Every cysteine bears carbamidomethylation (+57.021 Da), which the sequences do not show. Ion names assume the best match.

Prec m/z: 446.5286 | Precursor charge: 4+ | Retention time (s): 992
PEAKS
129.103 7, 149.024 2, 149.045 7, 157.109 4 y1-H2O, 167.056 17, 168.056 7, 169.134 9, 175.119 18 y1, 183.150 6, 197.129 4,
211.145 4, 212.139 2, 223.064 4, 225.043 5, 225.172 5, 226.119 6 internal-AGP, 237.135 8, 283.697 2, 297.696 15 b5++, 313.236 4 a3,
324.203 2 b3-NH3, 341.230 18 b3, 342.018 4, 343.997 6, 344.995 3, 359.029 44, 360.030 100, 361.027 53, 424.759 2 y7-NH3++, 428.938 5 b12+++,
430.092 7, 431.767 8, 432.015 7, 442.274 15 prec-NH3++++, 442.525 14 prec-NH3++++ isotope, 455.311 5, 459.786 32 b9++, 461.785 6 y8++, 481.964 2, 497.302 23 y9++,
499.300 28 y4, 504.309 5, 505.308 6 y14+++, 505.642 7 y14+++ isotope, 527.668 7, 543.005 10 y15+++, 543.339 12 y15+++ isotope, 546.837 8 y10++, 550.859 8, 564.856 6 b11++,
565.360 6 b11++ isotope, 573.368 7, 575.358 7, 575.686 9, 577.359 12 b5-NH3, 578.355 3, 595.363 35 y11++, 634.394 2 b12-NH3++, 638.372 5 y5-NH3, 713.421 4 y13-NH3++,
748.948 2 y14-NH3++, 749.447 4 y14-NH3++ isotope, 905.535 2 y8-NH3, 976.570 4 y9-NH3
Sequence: RIAPRPVAGPLRPQVR (0.99)
Mods: none
Calculated monoisotopic mass: 1782.0853 Da
Precursor mass error: +0.0 ppm
Intensity explained: 46%
Bonds covered: 11 of 15
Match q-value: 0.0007
Order not shown by the fragments: P4-R5, P10-L11, P13-V15

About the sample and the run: The sample analysed here came from Salmo salar. Sample details: material: skin mucus; time: 7 weeks of feeding. Digestion protease: trypsin. Which instrument and fragmentation? Q Exactive and HCD.